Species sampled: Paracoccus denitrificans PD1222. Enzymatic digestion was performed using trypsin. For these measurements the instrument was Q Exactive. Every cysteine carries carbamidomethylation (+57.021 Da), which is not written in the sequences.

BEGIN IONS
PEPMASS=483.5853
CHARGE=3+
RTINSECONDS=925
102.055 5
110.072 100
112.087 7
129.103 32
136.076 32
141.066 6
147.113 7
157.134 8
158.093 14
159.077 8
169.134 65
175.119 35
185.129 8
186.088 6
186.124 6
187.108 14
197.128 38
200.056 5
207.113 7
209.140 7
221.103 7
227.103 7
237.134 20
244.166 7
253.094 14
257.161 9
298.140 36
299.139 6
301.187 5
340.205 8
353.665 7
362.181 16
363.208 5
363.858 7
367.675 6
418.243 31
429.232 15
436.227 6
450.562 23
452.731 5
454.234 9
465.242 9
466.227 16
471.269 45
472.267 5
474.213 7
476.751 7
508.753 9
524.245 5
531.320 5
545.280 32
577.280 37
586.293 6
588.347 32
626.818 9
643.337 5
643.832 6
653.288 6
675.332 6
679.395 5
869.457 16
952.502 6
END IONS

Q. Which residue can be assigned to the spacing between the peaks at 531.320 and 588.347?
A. The residue mass of glycine (G) is 57.021, which matches the gap of 57.027.

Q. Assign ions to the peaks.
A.
y1	175.119
y4	418.243
y5	531.320
y6	588.347
y7^2	363.208
y9	869.457
y10^2	508.753
y11^2	577.280
y12^2	626.818
y13^2	675.332
y13^3	450.562
b2	197.128
y1-17	158.093
y5-18^2	257.161
y10-64	952.502
y10-64^2	476.751
y11-64^2	545.280
b7-18^2	353.665
a2	169.134
internal-VS	187.108
internal-VH-28	209.140
internal-VH	237.134
Imm-H	110.072
Imm-R-17	112.087

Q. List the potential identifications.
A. VPVHM(+15.99)GSHGIGVSR (prob. 99%)